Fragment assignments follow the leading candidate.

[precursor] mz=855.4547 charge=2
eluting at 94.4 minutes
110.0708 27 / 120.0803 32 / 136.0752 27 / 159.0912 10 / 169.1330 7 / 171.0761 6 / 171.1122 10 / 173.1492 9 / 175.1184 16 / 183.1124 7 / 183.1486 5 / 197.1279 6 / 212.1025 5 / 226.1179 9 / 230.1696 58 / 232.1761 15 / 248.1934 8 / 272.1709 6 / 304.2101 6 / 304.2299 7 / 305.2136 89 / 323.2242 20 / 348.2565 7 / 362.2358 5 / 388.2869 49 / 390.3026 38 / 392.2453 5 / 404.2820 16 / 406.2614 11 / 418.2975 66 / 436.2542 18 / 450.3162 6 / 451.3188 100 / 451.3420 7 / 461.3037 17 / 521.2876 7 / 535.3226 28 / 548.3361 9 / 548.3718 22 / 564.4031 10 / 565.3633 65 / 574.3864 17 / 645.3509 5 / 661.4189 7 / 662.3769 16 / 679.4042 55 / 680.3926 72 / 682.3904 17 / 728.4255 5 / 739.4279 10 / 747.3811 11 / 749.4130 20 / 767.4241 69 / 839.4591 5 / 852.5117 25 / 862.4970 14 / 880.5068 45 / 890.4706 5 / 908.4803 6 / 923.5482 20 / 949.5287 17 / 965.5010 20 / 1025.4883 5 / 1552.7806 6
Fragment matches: 451.3188 = y1 | 679.4042 = y3 | 418.2975 = b1 | 565.3633 = b2 | 680.3926 = b3 | 767.4241 = b4 | 880.5068 = b5 | 548.3361 = y2-NH3 | 662.3769 = b3-H2O | 749.4130 = b4-H2O | 862.4970 = b5-H2O | 390.3026 = a1 | 739.4279 = a4 | 852.5117 = a5 | 120.0803 = imm F | 305.2136 = whole tag
Top hit: [TMTpro]-LFDSIC[Trioxidation]NNK[TMTpro] [very likely]
Modified residues: a TMTpro tag on the N-terminus, trioxidation on C6 and a TMTpro tag on K9; Elemental formula: C61[13C]14H122N14[15N]4O24S; Theoretical neutral mass: 1708.8951 Da; Mass error: -0.2 ppm; Bonds covered: 7 of 8; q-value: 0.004; Precursor neutral mass: 1708.895 Da; Order not shown by the fragments: none

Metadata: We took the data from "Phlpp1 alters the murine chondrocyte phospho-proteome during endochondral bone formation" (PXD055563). The biological material was derived from Mus musculus. Experimental condition: material: chondrocytes; extract: total protein (unenriched); fraction: 10. The peptides result from digestion with trypsin. Acquisition was done on Orbitrap Fusion Lumos.